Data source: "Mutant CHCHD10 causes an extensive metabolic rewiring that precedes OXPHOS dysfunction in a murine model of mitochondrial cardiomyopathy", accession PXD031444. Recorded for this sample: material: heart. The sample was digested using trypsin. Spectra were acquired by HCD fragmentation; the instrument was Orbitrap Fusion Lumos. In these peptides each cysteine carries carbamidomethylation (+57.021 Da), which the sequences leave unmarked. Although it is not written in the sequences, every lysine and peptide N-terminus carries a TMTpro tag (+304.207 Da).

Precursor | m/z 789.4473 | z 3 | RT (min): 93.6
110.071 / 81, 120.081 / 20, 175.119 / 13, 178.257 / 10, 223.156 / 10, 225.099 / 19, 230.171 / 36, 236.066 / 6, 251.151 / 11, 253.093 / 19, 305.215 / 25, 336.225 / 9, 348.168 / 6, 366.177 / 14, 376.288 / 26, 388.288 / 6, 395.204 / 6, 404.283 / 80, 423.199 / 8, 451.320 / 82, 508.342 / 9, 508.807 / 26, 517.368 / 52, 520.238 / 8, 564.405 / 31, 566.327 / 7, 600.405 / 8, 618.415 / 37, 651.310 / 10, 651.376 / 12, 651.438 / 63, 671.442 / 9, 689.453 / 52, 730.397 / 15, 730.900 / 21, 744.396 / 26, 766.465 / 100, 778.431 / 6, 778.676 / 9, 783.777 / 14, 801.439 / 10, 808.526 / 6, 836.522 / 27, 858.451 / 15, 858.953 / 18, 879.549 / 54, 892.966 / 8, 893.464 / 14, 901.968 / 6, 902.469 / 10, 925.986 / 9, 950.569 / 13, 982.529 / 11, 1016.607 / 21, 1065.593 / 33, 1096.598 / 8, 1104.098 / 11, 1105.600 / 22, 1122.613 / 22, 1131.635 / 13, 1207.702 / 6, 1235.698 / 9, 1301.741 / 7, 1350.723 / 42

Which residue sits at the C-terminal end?
Residue: lysine (K).

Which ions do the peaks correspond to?
766.465 is y4 | 451.320 is y1 | 110.071 is immonium H | 404.283 is b1 | 651.438 is y3 | 879.549 is y5 | 517.368 is b2 | 689.453 is b4 | 1350.723 is b10 | 618.415 is b3 | 1065.593 is b7 | 564.405 is y2 | 836.522 is b5 | 376.288 is a1 | 508.807 is y6(2+) | 744.396 is b11(2+) | 305.215 is tag ion | 1122.613 is b8 | 1016.607 is y6 | 120.081 is immonium F | 225.099 is internal N[+0.9840]H-CO | 253.093 is internal N[+0.9840]H | 858.953 is b13(2+) isotope | 858.451 is b13(2+) | 893.464 is b14-H2O(2+) isotope | 366.177 is internal LN[+0.9840]H | 783.777 is parent-NH3(3+) | 1131.635 is y7 | 950.569 is b6 | 651.376 is y9(2+) | 251.151 is internal HL | 223.156 is internal HL-CO | 902.469 is b14(2+) isotope | 671.442 is b4-H2O | 1235.698 is b9 | 892.966 is b14-H2O(2+) | 423.199 is internal GLN[+0.9840]H | 600.405 is b3-H2O | 1301.741 is y9 | 566.327 is y7(2+) | 901.968 is b14(2+) | 808.526 is a5 | 1207.702 is a9

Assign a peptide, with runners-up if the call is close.
VITAFNDGLN[+0.9840]HLDSLK
ID confidence: confident

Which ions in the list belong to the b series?
b1, b2, b3, b4, b5, b6, b7, b8, b9, b10, b11, b13 and b14.